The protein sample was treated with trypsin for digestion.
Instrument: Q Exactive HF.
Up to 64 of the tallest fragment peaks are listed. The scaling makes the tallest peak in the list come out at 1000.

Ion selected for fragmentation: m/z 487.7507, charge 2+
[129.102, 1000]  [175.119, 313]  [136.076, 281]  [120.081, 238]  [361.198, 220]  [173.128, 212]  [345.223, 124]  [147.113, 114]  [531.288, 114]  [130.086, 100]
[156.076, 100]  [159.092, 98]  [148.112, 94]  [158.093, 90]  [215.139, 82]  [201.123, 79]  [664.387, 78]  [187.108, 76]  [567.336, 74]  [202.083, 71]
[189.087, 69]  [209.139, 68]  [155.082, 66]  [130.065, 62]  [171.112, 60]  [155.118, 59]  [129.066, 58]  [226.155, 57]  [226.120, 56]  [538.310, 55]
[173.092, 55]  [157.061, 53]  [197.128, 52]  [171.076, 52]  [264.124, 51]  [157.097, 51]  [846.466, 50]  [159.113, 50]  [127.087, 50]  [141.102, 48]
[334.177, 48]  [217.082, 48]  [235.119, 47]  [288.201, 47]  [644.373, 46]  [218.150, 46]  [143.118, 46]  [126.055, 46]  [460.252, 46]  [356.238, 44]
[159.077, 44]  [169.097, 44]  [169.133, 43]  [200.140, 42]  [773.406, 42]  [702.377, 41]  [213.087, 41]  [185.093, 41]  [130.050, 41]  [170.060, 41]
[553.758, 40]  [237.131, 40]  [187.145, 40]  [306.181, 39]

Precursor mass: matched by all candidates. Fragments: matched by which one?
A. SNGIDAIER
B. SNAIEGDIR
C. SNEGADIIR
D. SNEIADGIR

SNEIADGIR, labeled D.

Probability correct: 99%
Fragment annotation:
| m/z | ion |
|---|---|
| 175.12 | y1 |
| 345.22 | y3 |
| 531.29 | y5 |
| 158.09 | y1-NH3 |
| 202.08 | b2 |
| 288.20 | y2 |
| 644.37 | y6 |
| 460.25 | y4 |
| 773.41 | y7 |